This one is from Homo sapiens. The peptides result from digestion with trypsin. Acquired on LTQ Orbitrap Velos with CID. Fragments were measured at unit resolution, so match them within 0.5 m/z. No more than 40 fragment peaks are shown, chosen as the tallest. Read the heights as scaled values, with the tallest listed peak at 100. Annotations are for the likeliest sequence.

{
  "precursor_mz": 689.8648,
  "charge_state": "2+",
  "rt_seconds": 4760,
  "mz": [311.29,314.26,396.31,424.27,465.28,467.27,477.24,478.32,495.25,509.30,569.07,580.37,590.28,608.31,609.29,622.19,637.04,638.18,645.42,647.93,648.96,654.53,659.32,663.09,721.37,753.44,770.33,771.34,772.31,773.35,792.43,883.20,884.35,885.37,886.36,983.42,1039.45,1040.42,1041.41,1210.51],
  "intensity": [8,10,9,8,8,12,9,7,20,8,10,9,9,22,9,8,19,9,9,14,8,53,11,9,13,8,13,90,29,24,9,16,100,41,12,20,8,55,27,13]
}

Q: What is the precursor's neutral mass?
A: The expression (m/z − 1.00728) × 2 evaluates to 1377.715 Da.

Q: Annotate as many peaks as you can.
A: 771.34 y(7), 884.35 y(8) +L, 983.42 y(9) +V, 1040.42 y(10) +G, 1210.51 y(12) +GL, 654.53 y(13)^2 +P, 495.25 b(6), 608.31 b(7) +L, 792.43 b(9) +SP, 645.42 y(13)-18^2, 477.24 b(6)-18, 590.28 b(7)-18, 467.27 a(6), 609.29 b(7) isotope, 772.31 y(7) isotope, 885.37 y(8) isotope, 1041.41 y(10) isotope

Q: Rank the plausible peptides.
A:
1. APGLGVLSPSGEER(+10.01) | confident, 99%

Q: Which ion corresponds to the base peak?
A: m/z 884.35 is labelled y(8), which refers to the last 8 residues (LSPSGEER), charge 1+.

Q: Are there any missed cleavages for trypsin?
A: Zero missed sites.